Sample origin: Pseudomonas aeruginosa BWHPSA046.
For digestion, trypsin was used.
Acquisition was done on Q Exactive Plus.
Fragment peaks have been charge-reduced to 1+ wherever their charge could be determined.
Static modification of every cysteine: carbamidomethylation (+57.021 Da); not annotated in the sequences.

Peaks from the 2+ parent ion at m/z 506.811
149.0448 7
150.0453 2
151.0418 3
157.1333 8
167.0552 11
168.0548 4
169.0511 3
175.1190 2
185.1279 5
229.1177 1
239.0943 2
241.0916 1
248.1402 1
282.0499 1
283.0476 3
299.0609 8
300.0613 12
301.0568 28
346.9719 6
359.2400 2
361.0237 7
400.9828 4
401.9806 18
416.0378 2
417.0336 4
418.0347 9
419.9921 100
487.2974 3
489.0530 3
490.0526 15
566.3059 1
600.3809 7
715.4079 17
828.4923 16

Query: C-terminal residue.
R, arginine.

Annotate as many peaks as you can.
[(175.1190, "y1"), (359.2400, "y3"), (487.2974, "y4"), (600.3809, "y5"), (715.4079, "y6"), (828.4923, "y7"), (185.1279, "b2"), (157.1333, "a2")]

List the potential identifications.
ALIDLQALR
Certainty: 0.99
Runners-up: none

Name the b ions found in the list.
b2.

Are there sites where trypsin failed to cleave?
Missed cleavages: none.